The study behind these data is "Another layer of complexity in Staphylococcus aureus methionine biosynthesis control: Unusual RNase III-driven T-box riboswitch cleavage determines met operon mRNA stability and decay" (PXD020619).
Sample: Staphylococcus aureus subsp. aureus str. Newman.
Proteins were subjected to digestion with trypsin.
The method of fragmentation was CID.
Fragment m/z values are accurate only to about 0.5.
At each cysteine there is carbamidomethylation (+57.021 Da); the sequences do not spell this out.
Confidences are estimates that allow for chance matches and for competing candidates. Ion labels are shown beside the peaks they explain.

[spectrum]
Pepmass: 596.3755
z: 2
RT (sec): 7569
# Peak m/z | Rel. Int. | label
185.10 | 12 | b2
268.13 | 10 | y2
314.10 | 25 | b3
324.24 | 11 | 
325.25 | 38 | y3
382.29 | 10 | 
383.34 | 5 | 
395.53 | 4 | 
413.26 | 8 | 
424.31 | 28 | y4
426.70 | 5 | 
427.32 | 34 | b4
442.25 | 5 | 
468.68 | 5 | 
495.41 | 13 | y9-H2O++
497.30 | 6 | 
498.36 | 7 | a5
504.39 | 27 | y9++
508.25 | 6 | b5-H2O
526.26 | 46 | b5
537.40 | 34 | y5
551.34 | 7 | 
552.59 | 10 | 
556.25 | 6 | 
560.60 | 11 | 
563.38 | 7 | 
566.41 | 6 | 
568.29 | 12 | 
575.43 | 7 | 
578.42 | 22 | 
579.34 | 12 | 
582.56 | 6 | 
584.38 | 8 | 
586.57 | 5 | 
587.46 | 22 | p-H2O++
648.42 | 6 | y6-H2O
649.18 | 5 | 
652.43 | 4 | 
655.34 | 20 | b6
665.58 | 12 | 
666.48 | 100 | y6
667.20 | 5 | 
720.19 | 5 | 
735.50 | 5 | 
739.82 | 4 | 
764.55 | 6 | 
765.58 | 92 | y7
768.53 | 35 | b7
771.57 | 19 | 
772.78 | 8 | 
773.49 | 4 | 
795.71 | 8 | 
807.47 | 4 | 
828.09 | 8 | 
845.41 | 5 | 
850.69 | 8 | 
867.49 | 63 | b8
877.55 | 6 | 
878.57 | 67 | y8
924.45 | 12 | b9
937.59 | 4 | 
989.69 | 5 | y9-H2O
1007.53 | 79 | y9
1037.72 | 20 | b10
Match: ALELVELVGLK[Label:13C(6)15N(2)]
Certainty: firm, 99%
Mods: a heavy SILAC label on K11; Chemical formula: C49[13C]6H98N10[15N]2O16; Error: -0.1 ppm; Share of listed intensity explained: 73%; Cleavages seen: 9 of 10; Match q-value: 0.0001; Precursor neutral mass: 1190.736 Da